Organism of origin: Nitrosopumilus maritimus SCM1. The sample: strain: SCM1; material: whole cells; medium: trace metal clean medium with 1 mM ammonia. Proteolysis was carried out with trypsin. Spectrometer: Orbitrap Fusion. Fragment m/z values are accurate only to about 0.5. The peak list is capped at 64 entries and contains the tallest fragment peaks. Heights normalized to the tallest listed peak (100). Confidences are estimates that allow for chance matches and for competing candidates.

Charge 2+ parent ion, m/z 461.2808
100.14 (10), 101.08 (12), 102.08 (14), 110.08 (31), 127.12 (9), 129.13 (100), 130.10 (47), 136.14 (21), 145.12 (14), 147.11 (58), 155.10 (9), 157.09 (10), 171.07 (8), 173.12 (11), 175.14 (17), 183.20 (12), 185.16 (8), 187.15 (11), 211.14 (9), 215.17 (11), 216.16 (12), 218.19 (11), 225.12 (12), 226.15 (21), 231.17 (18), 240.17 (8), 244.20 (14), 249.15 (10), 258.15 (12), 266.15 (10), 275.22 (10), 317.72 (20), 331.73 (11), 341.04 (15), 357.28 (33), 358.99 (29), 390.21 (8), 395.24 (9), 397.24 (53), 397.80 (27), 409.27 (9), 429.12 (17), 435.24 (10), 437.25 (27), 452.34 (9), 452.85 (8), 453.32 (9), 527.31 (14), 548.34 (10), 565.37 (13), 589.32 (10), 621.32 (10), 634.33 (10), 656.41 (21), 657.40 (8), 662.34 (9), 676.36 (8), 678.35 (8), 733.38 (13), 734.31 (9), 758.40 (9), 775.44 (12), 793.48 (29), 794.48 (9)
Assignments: 147.11 (y_1) | 357.28 (y_3) | 527.31 (y_5) | 656.41 (y_6) | 793.48 (y_7) | 397.24 (y_7^2) | 266.15 (b_2) | 395.24 (b_3) | 565.37 (b_5) | 662.34 (b_6) | 775.44 (b_7) | 129.13 (y_1-H2O) | 249.15 (b_2-NH3) | 435.24 (b_4-NH3) | 548.34 (b_5-NH3) | 758.40 (b_7-NH3) | 101.08 (a_1) | 110.08 (immonium H) | 657.40 (y_6 M+1) | 794.48 (y_7 M+1)
Peptide: KHEGIPIK
Certainty: almost certain
Molecular formula: C42H72N12O11; Calculated monoisotopic mass: 920.5444 Da; Matched intensity: 44%; Cleavages seen: 6 of 7; Species: Nitrosopumilus maritimus; Measured neutral mass: 920.547 Da; Residues whose order the peaks leave open: G4-I5